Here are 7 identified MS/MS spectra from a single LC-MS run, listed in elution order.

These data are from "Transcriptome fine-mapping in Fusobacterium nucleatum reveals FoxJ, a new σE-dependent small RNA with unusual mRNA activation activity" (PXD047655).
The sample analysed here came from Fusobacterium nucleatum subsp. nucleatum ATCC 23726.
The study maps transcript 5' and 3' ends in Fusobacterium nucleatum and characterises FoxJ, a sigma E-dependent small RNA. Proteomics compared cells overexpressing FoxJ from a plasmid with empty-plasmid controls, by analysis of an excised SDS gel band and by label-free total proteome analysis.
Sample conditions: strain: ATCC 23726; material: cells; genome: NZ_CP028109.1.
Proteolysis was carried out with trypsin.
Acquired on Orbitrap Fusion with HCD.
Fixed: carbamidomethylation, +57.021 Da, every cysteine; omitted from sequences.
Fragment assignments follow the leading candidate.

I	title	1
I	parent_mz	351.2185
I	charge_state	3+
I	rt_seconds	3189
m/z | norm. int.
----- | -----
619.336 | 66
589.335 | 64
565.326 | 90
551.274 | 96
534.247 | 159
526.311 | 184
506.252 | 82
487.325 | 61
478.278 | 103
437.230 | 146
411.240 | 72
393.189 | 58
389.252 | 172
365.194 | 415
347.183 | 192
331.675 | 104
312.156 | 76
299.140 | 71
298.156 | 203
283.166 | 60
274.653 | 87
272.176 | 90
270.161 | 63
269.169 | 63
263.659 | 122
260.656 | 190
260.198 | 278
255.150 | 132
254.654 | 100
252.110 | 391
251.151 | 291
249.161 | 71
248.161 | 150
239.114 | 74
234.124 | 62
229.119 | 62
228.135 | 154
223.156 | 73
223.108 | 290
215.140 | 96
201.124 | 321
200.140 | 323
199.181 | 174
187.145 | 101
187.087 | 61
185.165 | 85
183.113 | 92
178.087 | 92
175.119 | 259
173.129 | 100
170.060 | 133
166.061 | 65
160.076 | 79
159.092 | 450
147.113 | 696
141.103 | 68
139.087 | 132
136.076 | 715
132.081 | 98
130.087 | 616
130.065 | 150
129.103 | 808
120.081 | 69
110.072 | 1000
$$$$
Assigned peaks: immonium H at 110.072 | y1-H2O at 129.103 | y1-NH3 at 130.087 | y1 at 147.113 | immonium W at 159.092 | y3^2 at 187.145 | y2 at 260.198 | b4-NH3^2 at 274.653 | b4^2 at 283.166 | b2-NH3 at 298.156 | b5-NH3^2 at 331.675 | internal LHN at 365.194 | b3-NH3 at 411.240 | internal WLH at 437.230 | internal LHNI at 478.278 | y4 at 487.325 | internal WLHN at 551.274 | b4 at 565.326
Ranked matches:
#1 KWLHNIIK (95%)
Monoisotopic mass: 1050.6338 Da
Precursor mass error: -0.2 ppm
Stretches of unproven order: K1-H4

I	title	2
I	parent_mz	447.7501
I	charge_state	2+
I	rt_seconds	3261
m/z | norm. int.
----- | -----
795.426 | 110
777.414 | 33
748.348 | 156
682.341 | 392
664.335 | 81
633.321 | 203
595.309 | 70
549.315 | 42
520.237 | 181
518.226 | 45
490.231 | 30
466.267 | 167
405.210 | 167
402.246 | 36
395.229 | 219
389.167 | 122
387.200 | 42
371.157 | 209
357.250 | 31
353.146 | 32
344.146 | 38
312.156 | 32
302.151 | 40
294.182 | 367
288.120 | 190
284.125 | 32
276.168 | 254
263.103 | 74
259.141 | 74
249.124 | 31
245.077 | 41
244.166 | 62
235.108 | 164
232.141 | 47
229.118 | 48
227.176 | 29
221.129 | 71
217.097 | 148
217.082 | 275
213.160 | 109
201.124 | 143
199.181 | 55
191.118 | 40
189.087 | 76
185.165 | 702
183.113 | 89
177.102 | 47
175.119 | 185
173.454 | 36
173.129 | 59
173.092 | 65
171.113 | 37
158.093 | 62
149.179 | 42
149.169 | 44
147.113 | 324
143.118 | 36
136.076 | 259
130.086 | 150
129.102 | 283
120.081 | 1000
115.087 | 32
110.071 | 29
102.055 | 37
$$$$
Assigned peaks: immonium E at 102.055 | immonium F at 120.081 | y1-H2O at 129.102 | y1-NH3 at 130.086 | y1 at 147.113 | internal AT at 173.092 | internal LS-CO at 173.129 | internal LS-H2O at 183.113 | a2 at 185.165 | internal SE-CO at 189.087 | internal LS at 201.124 | b2 at 213.160 | internal SE at 217.082 | internal TF-CO at 221.129 | internal TF at 249.124 | internal SEA at 288.120 | y2 at 294.182 | internal SEAT at 389.167 | y3 at 395.229 | y4 at 466.267 | y5 at 595.309 | y6-H2O at 664.335 | y6 at 682.341 | y7-H2O at 777.414 | y7 at 795.426
Ranked matches:
#1 VLSEATFK (99%)
Monoisotopic mass: 893.4858 Da
Precursor mass error: -0.2 ppm
Stretches of unproven order: none

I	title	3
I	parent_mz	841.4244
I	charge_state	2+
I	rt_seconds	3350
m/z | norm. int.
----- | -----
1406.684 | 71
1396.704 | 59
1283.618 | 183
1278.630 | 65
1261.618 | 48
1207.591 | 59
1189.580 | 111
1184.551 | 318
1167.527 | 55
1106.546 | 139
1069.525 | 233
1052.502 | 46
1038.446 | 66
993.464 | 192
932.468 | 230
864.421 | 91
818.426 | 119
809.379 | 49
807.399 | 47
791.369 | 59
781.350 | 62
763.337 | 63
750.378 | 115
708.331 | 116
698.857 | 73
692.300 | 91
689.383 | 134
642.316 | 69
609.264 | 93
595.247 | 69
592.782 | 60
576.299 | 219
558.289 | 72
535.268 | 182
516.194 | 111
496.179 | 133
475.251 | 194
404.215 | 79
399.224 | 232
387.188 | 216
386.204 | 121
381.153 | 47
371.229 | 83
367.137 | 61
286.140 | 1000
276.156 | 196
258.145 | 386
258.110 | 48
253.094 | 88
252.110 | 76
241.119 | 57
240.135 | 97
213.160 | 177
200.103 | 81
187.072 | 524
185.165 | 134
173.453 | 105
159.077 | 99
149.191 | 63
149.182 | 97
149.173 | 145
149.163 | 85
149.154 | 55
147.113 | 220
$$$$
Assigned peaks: y1 at 147.113 | a2 at 159.077 | internal VL-CO at 185.165 | b2 at 187.072 | internal AQ at 200.103 | internal VL at 213.160 | internal HN at 252.110 | internal DH at 253.094 | internal QE at 258.110 | a3 at 258.145 | y2 at 276.156 | b3 at 286.140 | internal DHN at 367.137 | a4 at 371.229 | internal HNE at 381.153 | y3-H2O at 386.204 | y3-NH3 at 387.188 | b4 at 399.224 | y3 at 404.215 | y4 at 475.251 | internal DHNE at 496.179 | y9^2 at 535.268 | y5-H2O at 558.289 | y5 at 576.299 | y10^2 at 592.782 | y11^2 at 642.316 | y6 at 689.383 | y12^2 at 698.857 | b7 at 750.378 | y7 at 818.426 | b8 at 864.421 | y8 at 932.468 | b9 at 993.464 | y9-NH3 at 1052.502 | y9 at 1069.525 | b10 at 1106.546 | y10-NH3 at 1167.527 | y10 at 1184.551 | b11-H2O at 1189.580 | b11 at 1207.591 | b12-NH3 at 1261.618 | b12 at 1278.630 | y11 at 1283.618 | y12 at 1396.704 | b13 at 1406.684
Ranked matches:
#1 GEVLVDHNELTAQEK (99%)
Monoisotopic mass: 1680.8319 Da
Precursor mass error: +1.4 ppm
Stretches of unproven order: G1-E2

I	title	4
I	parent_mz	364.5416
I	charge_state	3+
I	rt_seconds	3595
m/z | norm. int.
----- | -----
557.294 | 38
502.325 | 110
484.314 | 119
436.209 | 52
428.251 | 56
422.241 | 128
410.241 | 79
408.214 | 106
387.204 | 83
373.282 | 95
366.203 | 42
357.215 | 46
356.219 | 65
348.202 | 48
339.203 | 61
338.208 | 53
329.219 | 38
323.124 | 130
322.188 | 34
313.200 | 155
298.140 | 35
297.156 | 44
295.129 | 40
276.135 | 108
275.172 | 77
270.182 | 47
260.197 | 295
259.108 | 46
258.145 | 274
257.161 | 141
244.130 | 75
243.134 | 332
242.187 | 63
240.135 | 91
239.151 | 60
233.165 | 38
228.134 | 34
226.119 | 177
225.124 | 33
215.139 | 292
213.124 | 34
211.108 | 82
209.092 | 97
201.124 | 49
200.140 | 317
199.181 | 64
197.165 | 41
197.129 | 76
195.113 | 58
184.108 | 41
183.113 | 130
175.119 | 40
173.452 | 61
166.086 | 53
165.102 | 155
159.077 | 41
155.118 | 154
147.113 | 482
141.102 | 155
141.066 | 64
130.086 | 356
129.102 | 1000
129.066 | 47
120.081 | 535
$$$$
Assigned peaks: immonium F at 120.081 | y1-H2O at 129.102 | y1-NH3 at 130.086 | y1 at 147.113 | a2 at 159.077 | y2-H2O at 257.161 | y2-NH3 at 258.145 | y2 at 275.172 | b3-H2O at 297.156 | b3-NH3 at 298.140 | internal IEI-H2O at 338.208 | internal IEI at 356.219 | internal DKI at 357.215 | b4-H2O at 410.241 | y3 at 422.241 | b4 at 428.251 | internal KIEI at 484.314 | b5 at 557.294
Ranked matches:
#1 ADKIEIFQK (98%)
Monoisotopic mass: 1090.6023 Da
Precursor mass error: +0.6 ppm
Stretches of unproven order: A1-I4

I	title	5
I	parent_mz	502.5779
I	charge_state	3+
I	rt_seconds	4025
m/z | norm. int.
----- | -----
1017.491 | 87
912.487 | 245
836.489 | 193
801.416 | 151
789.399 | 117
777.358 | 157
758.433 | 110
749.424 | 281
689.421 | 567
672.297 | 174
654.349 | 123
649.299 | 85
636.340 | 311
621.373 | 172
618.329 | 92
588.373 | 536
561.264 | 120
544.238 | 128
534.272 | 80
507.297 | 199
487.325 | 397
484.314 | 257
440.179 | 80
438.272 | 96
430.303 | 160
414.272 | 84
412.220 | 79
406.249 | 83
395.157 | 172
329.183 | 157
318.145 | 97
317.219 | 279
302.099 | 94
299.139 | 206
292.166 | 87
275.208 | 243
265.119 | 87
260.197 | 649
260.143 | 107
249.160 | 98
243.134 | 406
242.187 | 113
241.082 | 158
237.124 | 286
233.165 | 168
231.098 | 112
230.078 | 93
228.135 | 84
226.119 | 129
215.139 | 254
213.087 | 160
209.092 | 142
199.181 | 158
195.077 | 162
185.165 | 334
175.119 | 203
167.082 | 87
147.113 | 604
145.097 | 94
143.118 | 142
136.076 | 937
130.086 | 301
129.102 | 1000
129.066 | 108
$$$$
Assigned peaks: y1-H2O at 129.102 | y1-NH3 at 130.086 | immonium Y at 136.076 | y1 at 147.113 | a2 at 231.098 | b2-H2O at 241.082 | y2 at 275.208 | y3 at 406.249 | y4 at 507.297 | y5-H2O at 618.329 | y5 at 636.340 | y6 at 749.424 | y7 at 912.487
Ranked matches:
#1 EEATYYIETMKK (99%)
Monoisotopic mass: 1504.7119 Da
Precursor mass error: -0.1 ppm
Stretches of unproven order: E1-Y5

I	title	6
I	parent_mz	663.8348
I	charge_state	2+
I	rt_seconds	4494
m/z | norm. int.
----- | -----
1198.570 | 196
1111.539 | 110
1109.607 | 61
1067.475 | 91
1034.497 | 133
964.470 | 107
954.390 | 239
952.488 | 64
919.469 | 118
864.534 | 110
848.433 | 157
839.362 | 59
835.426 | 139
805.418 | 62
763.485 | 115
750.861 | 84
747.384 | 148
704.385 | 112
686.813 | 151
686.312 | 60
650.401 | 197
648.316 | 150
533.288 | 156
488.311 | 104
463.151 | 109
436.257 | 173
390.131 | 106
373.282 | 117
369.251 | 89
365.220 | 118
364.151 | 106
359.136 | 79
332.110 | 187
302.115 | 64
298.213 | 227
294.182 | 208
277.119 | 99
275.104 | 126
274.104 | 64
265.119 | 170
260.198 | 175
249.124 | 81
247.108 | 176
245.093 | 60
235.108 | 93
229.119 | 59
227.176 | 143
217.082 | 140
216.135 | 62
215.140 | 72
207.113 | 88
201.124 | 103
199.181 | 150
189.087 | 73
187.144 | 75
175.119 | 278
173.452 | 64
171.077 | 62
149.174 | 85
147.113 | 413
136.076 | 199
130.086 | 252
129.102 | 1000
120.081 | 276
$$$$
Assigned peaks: immonium F at 120.081 | y1-H2O at 129.102 | y1-NH3 at 130.086 | y1 at 147.113 | b2 at 216.135 | y2 at 260.198 | internal TDD at 332.110 | internal SFE at 364.151 | y3 at 373.282 | internal MTDD at 463.151 | y4 at 488.311 | y6 at 704.385 | y7 at 835.426 | b7 at 839.362 | b8 at 954.390 | y8 at 964.470 | b9 at 1067.475 | y9 at 1111.539 | y10 at 1198.570
Ranked matches:
#1 KSFEMTDDLLK (99%)
Monoisotopic mass: 1325.6537 Da
Precursor mass error: +1.0 ppm
Stretches of unproven order: T6-D7

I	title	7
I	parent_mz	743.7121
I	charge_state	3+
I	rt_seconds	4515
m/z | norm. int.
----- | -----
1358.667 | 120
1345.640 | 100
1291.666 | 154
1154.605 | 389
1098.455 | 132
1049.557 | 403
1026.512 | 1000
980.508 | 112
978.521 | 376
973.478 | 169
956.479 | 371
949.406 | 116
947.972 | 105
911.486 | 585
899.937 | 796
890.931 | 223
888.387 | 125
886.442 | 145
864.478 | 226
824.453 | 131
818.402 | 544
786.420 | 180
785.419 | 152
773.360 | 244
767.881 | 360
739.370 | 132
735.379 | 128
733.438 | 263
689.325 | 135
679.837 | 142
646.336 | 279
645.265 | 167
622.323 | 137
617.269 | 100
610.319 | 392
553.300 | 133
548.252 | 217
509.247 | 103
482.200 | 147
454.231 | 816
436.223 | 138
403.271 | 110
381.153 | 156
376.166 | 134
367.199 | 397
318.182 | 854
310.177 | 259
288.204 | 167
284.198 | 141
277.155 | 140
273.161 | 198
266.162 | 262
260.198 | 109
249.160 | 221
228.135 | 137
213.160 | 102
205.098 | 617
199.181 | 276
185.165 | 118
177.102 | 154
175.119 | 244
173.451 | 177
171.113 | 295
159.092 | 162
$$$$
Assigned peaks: internal GI at 171.113 | a2 at 177.102 | b2 at 205.098 | internal HK at 266.162 | y5^2 at 277.155 | internal GII at 284.198 | y2 at 310.177 | b3 at 318.182 | y3 at 367.199 | internal GGEH at 381.153 | y4-H2O at 436.223 | y4 at 454.231 | y5 at 553.300 | y6 at 610.319 | y12^2 at 646.336 | y14^2 at 739.370 | y15^2 at 767.881 | y16^2 at 818.402 | y8 at 824.453 | y17-H2O^2 at 890.931 | y17^2 at 899.937 | y9 at 911.486 | y18-NH3^2 at 947.972 | y18^2 at 956.479 | y10 at 1026.512 | y11 at 1154.605 | y12 at 1291.666
Ranked matches:
#1 FGIIYTGGEHKDSTLGVSGYK (99%)
Monoisotopic mass: 2228.1113 Da
Precursor mass error: +1.4 ppm
Stretches of unproven order: F1-G2, G8-E9, T14-L15, Y20-K21